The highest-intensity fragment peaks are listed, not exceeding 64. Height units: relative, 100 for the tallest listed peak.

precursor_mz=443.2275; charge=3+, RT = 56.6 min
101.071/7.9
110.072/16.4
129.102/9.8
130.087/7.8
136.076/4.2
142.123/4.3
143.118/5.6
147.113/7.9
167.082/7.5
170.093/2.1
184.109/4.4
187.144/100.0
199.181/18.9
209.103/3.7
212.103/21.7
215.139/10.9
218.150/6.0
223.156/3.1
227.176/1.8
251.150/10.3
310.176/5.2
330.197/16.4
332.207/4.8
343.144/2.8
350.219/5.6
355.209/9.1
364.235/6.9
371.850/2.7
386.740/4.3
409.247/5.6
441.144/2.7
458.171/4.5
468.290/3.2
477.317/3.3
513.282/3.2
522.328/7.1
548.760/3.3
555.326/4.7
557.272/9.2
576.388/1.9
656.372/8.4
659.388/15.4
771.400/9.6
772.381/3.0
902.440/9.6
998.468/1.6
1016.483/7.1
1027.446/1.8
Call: TLPNMDTSLHAK
P(correct): 99%
Mods: none | Elemental formula: C56H94N16O19S | Calculated mass: 1326.6602 Da | Mass error: +0.4 ppm | Backbone bonds with an ion: 10 of 11 | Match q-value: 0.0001 | Order not shown by the fragments: T1-L2
Annotation: 147.113 = y1; 218.150 = y2; 355.209 = y3; 468.290 = y4; 555.326 = y5; 656.372 = y6; 771.400 = y7; 902.440 = y8; 1016.483 = y9; 371.850 = y10+++; 215.139 = b2; 557.272 = b5; 129.102 = y1-H2O; 130.087 = y1-NH3; 998.468 = y9-H2O; 548.760 = y10-NH3++; 187.144 = a2; 184.109 = internal-PN-CO; 209.103 = internal-HA; 212.103 = internal-PN; 223.156 = internal-LH-CO; 251.150 = internal-LH; 343.144 = internal-PNM; 458.171 = internal-PNMD; 110.072 = H immonium

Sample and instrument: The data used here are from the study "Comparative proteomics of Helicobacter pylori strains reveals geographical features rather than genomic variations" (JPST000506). Sample details: organism: Helicobacter pylori. Enzyme: trypsin.